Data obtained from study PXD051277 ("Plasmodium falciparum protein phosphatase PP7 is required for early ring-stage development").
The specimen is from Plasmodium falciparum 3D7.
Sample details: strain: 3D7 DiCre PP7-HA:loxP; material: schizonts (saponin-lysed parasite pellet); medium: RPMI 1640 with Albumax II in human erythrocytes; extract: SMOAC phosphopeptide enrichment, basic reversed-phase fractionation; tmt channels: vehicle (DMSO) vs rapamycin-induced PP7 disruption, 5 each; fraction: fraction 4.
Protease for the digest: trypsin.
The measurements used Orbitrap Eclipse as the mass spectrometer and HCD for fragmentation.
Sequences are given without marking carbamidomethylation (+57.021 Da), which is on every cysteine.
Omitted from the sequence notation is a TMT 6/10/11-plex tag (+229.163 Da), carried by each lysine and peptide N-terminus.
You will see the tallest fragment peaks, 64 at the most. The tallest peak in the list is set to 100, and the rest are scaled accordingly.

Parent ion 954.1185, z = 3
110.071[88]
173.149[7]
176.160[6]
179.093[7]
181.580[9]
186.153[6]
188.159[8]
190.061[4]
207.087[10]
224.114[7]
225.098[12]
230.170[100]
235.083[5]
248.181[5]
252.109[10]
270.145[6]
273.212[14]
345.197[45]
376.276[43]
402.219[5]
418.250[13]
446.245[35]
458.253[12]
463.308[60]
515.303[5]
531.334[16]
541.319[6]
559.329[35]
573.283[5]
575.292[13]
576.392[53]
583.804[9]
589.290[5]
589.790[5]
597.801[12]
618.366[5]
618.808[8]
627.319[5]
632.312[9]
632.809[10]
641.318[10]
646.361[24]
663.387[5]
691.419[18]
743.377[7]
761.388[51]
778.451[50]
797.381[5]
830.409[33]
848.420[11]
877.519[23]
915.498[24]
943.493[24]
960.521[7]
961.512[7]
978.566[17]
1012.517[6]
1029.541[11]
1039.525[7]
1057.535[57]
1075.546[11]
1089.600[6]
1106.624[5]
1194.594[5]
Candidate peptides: {"DTLSDSLNHS(ph)M(ox)NNQTVSDISK": "about even, 60%", "DTLSDS(ph)LNHSM(ox)NNQTVSDISK": "less likely, 35%"}
Too few site-determining ions to place the modification firmly.
Source protein: TOM1-like protein, putative (PF3D7_1307700, Q8IEN8)
Species: Plasmodium falciparum
Precursor neutral mass: 2859.334 Da
Peak annotations for the leading candidate:
230.170 intact tag
110.071 H immonium
463.308 y2+
1057.535 b8-H2O+
576.392 y3+
761.388 b5+
778.451 y5+
345.197 b1+
376.276 y1+
446.245 b2+
559.329 b3+
830.409 b6-H2O+
646.361 b4+
943.493 b7-H2O+
877.519 y6+
691.419 y4+
978.566 y7+
531.334 a3+
418.250 a2+
597.801 b9-H2O++
848.420 b6+
1075.546 b8+
641.318 b10-H3PO4++
252.109 internal-NH
224.114 internal-NH-CO
961.512 b7+
743.377 b5-H2O+
1089.600 y8-NH3+
541.319 b3-H2O+
618.366 a4+
1194.594 b9-H2O+
1106.624 y8+